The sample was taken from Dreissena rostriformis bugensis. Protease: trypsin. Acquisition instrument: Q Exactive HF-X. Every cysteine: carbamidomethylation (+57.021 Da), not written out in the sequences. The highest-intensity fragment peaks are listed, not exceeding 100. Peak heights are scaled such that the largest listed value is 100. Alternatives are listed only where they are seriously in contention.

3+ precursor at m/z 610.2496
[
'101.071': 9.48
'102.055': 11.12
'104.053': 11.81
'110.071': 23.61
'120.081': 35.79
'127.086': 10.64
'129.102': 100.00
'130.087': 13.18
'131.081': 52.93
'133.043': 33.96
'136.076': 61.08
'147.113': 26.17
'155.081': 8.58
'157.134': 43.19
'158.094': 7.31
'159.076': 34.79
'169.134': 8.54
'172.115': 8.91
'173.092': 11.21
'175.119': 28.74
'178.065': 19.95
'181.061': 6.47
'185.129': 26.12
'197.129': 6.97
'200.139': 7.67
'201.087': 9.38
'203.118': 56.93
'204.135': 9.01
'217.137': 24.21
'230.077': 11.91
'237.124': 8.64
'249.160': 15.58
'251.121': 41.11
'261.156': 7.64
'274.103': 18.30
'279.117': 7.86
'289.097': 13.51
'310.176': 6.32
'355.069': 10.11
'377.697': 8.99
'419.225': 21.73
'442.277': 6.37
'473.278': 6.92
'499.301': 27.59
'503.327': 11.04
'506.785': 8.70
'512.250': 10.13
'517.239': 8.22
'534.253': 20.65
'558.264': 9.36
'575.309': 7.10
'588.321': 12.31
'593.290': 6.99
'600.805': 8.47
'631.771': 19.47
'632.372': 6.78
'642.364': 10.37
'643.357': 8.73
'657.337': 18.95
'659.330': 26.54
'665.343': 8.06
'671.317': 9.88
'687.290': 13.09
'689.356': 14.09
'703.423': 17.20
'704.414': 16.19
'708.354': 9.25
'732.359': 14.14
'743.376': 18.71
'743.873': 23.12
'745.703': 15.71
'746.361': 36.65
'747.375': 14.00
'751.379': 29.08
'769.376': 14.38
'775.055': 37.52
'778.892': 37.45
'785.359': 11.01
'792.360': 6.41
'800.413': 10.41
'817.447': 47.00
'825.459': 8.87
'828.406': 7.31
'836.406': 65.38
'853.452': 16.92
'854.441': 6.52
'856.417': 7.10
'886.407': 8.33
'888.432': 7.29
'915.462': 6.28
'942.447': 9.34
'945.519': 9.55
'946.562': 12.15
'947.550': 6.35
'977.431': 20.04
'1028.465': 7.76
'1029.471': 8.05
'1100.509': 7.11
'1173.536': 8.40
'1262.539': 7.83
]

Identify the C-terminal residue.
Lysine (K).

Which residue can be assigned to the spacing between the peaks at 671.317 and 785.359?
The spacing comes out at 114.042. That corresponds to asparagine (N), residue mass 114.043.

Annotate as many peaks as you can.
immonium Q: 101.071
immonium M: 104.053
immonium H: 110.071
immonium F: 120.081
y1-H2O: 129.102
y1-NH3: 130.087
y3²⁺: 131.081
immonium C(cam): 133.043
y1: 147.113
y4-NH3²⁺: 173.092
y2: 204.135
internal GGD: 230.077
a2: 251.121
y3: 261.156
internal N(deam)GT: 274.103
b2: 279.117
y5: 419.225
y10²⁺: 517.239
y6: 534.253
y13²⁺: 631.771
y7: 671.317
y14-NH3²⁺: 687.290
y8: 785.359
y9: 886.407
y13: 1262.539

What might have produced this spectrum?
FMCQGGDFTNHN(deam)GTGGK [secure]

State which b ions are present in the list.
b2.